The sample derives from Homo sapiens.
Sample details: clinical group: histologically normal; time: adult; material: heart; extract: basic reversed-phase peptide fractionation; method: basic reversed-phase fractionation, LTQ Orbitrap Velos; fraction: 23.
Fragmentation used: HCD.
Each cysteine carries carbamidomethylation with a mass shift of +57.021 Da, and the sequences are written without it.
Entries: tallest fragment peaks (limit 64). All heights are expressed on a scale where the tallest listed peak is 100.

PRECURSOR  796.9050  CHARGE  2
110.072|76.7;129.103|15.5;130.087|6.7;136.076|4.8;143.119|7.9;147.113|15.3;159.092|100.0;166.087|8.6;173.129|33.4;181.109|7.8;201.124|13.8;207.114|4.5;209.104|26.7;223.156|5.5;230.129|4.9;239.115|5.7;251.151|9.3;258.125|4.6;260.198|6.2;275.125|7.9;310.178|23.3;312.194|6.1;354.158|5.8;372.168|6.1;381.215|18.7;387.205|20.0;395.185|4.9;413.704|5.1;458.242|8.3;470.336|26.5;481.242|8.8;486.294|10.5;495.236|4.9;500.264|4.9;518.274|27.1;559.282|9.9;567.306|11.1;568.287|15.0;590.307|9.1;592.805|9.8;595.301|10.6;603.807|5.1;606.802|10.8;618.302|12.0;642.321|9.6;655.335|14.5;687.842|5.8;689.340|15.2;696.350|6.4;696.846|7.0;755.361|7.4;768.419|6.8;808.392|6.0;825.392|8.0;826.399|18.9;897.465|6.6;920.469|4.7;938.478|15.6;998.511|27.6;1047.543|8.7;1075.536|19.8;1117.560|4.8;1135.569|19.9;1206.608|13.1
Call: SLWAHTELHHAYK
Conf.: firm
Elemental formula: C74H105N21O19
Calculated mass: 1591.7896 Da
Precursor mass error: +3.7 ppm
Share of listed intensity explained: 81%
Bonds covered: 11 of 12
Protein: Plakophilin-2 (PKP2, Q99959)
Residues: 846-858
Organism: Homo sapiens
Peak assignments:
110.072|76.7 = imm(H);129.103|15.5 = y1-H2O;130.087|6.7 = y1-NH3;136.076|4.8 = imm(Y);143.119|7.9 = none;147.113|15.3 = y1;159.092|100.0 = imm(W);166.087|8.6 = none;173.129|33.4 = a2;181.109|7.8 = internal AH-CO;201.124|13.8 = b2;207.114|4.5 = none;209.104|26.7 = internal AH;223.156|5.5 = internal LH-CO;230.129|4.9 = internal WA-CO;239.115|5.7 = internal HT;251.151|9.3 = internal LH;258.125|4.6 = internal WA;260.198|6.2 = none;275.125|7.9 = internal HH;310.178|23.3 = y2;312.194|6.1 = none;354.158|5.8 = none;372.168|6.1 = internal HAY;381.215|18.7 = y3;387.205|20.0 = b3;395.185|4.9 = internal WAH;413.704|5.1 = none;458.242|8.3 = b4;470.336|26.5 = none;481.242|8.8 = internal HTEL;486.294|10.5 = none;495.236|4.9 = none;500.264|4.9 = y4-H2O;518.274|27.1 = y4;559.282|9.9 = y9-H2O(2+);567.306|11.1 = a5;568.287|15.0 = y9(2+);590.307|9.1 = none;592.805|9.8 = none;595.301|10.6 = b5;603.807|5.1 = y10(2+);606.802|10.8 = b10(2+);618.302|12.0 = none;642.321|9.6 = b11(2+);655.335|14.5 = y5;687.842|5.8 = y11-H2O(2+);689.340|15.2 = none;696.350|6.4 = b6;696.846|7.0 = y11(2+);755.361|7.4 = none;768.419|6.8 = y6;808.392|6.0 = none;825.392|8.0 = b7;826.399|18.9 = none;897.465|6.6 = y7;920.469|4.7 = b8-H2O;938.478|15.6 = b8;998.511|27.6 = y8;1047.543|8.7 = a9;1075.536|19.8 = b9;1117.560|4.8 = y9-H2O;1135.569|19.9 = y9;1206.608|13.1 = y10